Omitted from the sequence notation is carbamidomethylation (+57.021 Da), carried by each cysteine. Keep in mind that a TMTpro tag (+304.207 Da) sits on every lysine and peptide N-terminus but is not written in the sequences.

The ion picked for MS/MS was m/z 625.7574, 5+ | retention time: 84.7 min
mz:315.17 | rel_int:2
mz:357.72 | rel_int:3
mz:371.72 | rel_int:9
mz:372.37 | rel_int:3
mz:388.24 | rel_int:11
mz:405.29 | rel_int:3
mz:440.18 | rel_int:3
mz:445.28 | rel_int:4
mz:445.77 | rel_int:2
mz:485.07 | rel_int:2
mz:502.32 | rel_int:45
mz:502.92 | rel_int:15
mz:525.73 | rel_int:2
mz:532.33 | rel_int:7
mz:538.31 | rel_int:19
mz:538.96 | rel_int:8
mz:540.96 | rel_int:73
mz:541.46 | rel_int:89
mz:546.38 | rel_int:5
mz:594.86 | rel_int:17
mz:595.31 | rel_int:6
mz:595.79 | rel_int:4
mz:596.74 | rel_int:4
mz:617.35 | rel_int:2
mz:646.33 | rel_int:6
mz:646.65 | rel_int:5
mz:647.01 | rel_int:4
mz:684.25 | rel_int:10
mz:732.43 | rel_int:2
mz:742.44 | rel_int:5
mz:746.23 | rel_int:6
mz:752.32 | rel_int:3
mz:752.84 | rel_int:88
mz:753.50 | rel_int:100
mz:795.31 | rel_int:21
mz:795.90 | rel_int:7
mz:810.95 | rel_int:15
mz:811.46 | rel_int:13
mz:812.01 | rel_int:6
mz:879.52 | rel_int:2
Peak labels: 752.84 is y12(2+) | 502.32 is y12(3+) | 684.25 is y14(3+) | 795.31 is y17(3+) | 532.33 is b2 | 742.44 is b4 | 371.72 is b4(2+) | 538.31 is b7(2+) | 594.86 is b8(2+) | 810.95 is b9(2+)
Likeliest peptide: VQPIFDALKPEGDFGSVHAGK, probability 90%
Monoisotopic mass: 3123.7539 Da | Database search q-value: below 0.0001 | Source protein: 6-phosphogluconate dehydrogenase, decarboxylating (KY5_4064, A0A291QBT1) | Location: 136-156 | Residues whose order the peaks leave open: V1-Q2, P3-I4, F5-A7, P10-K21

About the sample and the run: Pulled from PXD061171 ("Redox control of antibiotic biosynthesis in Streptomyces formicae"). Taxonomy: Streptomyces formicae. The sample: material: whole-cell biomass; medium: SFM agar; time: 5 days growth. Digested with trypsin. The mass spectrometer used was Orbitrap Eclipse, with CID as the fragmentation method. Low-resolution MS/MS; allow 0.5 m/z on fragment masses.